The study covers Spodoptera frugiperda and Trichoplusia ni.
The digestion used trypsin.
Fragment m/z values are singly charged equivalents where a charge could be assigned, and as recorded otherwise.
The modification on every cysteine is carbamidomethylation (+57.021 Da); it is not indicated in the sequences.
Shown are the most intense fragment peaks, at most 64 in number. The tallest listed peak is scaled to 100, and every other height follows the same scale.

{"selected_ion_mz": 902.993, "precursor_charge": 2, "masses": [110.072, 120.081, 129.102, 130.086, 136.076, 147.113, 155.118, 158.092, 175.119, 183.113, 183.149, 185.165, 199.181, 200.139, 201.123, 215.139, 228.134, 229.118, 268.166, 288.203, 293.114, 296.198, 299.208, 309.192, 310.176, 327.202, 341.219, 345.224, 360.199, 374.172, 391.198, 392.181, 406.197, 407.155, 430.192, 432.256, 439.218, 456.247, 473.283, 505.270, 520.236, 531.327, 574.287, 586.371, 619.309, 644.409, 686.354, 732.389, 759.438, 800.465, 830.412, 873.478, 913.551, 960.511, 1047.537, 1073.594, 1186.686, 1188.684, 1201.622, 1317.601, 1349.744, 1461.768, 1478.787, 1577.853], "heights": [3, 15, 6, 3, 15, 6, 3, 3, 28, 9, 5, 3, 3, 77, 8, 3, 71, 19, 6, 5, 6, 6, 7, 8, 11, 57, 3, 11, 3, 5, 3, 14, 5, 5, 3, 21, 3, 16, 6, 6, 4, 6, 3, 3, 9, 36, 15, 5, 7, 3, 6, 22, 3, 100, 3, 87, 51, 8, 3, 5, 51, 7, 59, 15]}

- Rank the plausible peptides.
  NLVEYLISNDLVSGLR
Match confidence: 99%

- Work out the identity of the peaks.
  136.076: Y immonium, 158.092: y1-NH3, 175.119: y1, 183.113: internal IS-H2O, 200.139: a2, 201.123: internal IS, 228.134: b2, 229.118: internal VE, 288.203: y2, 293.114: internal EY, 299.208: a3, 309.192: b3-H2O, 310.176: b3-NH3, 327.202: b3, 345.224: y3, 374.172: internal VEY-H2O, 392.181: internal VEY, 406.197: internal EYL, 430.192: internal ISND, 432.256: y4, 439.218: b4-NH3, 456.247: b4, 531.327: y5, 619.309: b5, 644.409: y6, 732.389: b6, 759.438: y7, 873.478: y8, 960.511: y9, 1073.594: y10, 1186.686: y11, 1349.744: y12, 1461.768: y13-NH3, 1478.787: y13, 1577.853: y14

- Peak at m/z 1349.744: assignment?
  Peak at m/z 1349.744, assigned y12: the last 12 residues (YLISNDLVSGLR), charge 1+.